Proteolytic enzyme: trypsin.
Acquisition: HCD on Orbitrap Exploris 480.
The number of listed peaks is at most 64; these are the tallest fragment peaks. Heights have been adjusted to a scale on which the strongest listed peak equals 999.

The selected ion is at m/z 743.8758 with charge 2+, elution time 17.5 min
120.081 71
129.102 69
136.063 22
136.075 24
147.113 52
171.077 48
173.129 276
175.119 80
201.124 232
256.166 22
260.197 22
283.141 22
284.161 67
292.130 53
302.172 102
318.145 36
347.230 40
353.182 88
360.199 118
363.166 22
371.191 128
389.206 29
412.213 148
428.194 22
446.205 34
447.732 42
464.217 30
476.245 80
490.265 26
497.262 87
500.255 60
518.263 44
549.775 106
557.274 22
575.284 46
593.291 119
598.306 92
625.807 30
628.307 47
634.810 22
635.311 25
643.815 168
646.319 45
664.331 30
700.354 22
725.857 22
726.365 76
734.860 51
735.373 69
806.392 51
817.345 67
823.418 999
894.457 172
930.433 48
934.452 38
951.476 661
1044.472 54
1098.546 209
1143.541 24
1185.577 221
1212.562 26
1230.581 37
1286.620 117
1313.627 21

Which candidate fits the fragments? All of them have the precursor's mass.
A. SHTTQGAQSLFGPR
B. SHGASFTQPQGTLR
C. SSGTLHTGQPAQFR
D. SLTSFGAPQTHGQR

D (SLTSFGAPQTHGQR).

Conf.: near certain
Peak annotations: 823.42 = y7, 951.48 = y9, 173.13 = a2, 201.12 = b2, 1185.58 = y11, 1098.55 = y10, 894.46 = y8, 643.82 = y12²⁺, 412.21 = y7²⁺, 371.19 = b4-H2O, 593.29 = b6, 360.20 = y3, 1286.62 = y12, 549.78 = y10²⁺, 302.17 = b3, 598.31 = y5, 497.26 = y4, 476.25 = y9²⁺, 175.12 = y1, 726.37 = y6, 120.08 = imm. F, 284.16 = b3-H2O, 292.13 = internal SFG, 806.39 = y7-NH3, 575.28 = b6-H2O, 646.32 = b7-H2O, 518.26 = b5-H2O, 447.73 = y8²⁺, 934.45 = y9-NH3, 664.33 = b7, 389.21 = b4, 635.31 = y12-H2O²⁺+i, 363.17 = internal SFGA, 634.81 = y12-H2O²⁺, 700.35 = y13²⁺